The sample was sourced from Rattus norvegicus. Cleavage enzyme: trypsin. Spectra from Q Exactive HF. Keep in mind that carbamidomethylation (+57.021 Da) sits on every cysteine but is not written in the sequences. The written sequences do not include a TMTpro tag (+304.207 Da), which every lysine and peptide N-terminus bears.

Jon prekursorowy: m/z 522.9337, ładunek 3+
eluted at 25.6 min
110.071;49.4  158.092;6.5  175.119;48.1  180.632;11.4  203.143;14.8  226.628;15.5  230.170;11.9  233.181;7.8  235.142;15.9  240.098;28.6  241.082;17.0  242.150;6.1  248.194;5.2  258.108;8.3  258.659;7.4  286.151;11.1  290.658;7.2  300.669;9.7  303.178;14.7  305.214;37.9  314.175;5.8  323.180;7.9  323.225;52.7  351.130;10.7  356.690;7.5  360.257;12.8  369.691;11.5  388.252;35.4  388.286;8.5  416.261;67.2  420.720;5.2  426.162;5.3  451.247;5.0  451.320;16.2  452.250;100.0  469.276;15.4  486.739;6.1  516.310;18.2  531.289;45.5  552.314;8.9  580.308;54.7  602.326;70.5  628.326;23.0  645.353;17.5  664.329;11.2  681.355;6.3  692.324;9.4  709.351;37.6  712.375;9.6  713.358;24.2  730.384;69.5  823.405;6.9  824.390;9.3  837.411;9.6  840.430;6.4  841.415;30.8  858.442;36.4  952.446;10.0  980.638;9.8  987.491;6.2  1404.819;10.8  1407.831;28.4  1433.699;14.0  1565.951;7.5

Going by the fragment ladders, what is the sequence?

Precursor at m/z 522.9337 and 3+, hence neutral mass 1565.779 Da.

We read the y series from the C-terminus, starting from water plus a proton (19.018):
y1 175.119: +156.101 = R
y2 303.178: +128.059 = Q
y3 416.261: +113.083 = L/I
y4 531.289: +115.028 = D
y5 602.326: +71.037 = A
y6 730.384: +128.058 = Q
y7 858.442: +128.058 = Q
y8 987.491: +129.049 = E
What remains between the final y ion and the whole peptide (MH+)? 579.30 = possibly M(+15.99) + Q, after taking off the terminal +304.21

b ions in order from the N-terminus, measured from a proton (1.007):
b1 452.250: +451.243 = M(+15.99) with the terminal +304.21
b2 580.308: +128.058 = Q
b3 709.351: +129.043 = E
b4 837.411: +128.060 = Q

M[Oxidation]QEQQADLQR is the matched peptide, and its calculated mass is 1565.779 Da. Caveat: nothing in these steps tells L from I.

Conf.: 0.99
Peak identities:
158.09  y1-NH3+
175.12  y1+
240.10  int QE-H2O
242.15  int LQ
258.11  int QE
286.15  y2-NH3+
303.18  y2+
305.21  intact tag
356.69  y6-H2O++
416.26  y3+
420.72  y7-H2O++
452.25  b1+
516.31  b2-CH4SO+
531.29  y4+
552.31  a2+
580.31  b2+
602.33  y5+
645.35  b3-CH4SO+
681.36  a3+
692.32  b3-NH3+
709.35  b3+
712.38  y6-H2O+
713.36  y6-NH3+
730.38  y6+
837.41  b4+
840.43  y7-H2O+
841.42  y7-NH3+
858.44  y7+
987.49  y8+